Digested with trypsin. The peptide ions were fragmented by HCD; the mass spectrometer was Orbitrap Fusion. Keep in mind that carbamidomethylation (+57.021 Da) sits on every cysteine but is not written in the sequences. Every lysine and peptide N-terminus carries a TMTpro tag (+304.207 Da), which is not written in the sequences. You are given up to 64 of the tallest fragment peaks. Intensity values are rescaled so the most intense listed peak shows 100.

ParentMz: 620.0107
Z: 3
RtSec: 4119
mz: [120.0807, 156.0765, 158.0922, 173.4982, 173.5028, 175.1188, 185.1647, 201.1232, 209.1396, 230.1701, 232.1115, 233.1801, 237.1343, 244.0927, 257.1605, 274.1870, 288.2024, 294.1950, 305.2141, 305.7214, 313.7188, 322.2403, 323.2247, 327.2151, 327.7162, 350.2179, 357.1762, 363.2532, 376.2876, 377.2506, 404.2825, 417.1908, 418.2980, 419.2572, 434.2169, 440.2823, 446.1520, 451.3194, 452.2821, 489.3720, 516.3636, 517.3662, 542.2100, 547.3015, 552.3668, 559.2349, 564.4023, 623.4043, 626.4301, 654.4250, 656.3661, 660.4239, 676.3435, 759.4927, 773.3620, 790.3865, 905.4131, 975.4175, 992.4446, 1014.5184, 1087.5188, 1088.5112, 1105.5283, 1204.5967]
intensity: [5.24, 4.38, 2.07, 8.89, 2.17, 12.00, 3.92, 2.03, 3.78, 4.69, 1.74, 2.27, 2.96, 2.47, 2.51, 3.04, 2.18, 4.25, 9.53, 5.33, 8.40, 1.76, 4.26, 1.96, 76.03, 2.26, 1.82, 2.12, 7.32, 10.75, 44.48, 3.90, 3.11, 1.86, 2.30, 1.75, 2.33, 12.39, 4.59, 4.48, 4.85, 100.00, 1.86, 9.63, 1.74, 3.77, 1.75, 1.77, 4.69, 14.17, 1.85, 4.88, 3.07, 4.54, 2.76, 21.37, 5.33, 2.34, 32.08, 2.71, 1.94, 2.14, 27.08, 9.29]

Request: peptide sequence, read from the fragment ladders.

With a charge of 3+, the precursor at m/z 620.0107 amounts to 1857.010 Da as a neutral molecule.

y fragments, read from the C-terminus, starting with one water and one proton (19.018):
y1 175.1188: +156.1010 = R
y2 274.1870: +99.0682 = V
y3 434.2169: +160.0299 = C(+57.02)
y4 547.3015: +113.0846 = L/I
y5 676.3435: +129.0420 = E
y6 790.3865: +114.0430 = N
y7 905.4131: +115.0266 = D
y8 992.4446: +87.0315 = S
y9 1105.5283: +113.0837 = L/I
y10 1204.5967: +99.0684 = V
MH+ - last y ion: 653.42 = residues left unassigned

b ions: N-terminus first, starting mass one proton (1.007):
b1 404.2825: +403.2752 = V with the terminal +304.21
b2 517.3662: +113.0837 = L/I
b3 654.4250: +137.0588 = H

The spectrum is assigned to VIHVLSDNELCVR, calculated mass 1857.010 Da. These steps cannot tell L from I.

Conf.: 99%
Explained peaks: 158.0922 -> y1-NH3+, 175.1188 -> y1+, 201.1232 -> internal LS, 209.1396 -> internal HV-CO, 237.1343 -> internal HV, 244.0927 -> internal NE, 257.1605 -> y2-NH3+, 274.1870 -> y2+, 305.2141 -> cleaved tag, 327.7162 -> b3++, 350.2179 -> internal IHV, 357.1762 -> internal NEL, 376.2876 -> a1+, 377.2506 -> b4++, 404.2825 -> b1+, 417.1908 -> y3-NH3+, 434.2169 -> y3+, 446.1520 -> internal SDNE, 489.3720 -> a2+, 517.3662 -> b2+, 547.3015 -> y4+, 626.4301 -> a3+, 654.4250 -> b3+, 656.3661 -> b9++, 676.3435 -> y5+, 773.3620 -> y6-NH3+, 790.3865 -> y6+, 905.4131 -> y7+, 975.4175 -> y8-NH3+, 992.4446 -> y8+, 1087.5188 -> y9-H2O+, 1088.5112 -> y9-NH3+, 1105.5283 -> y9+, 1204.5967 -> y10+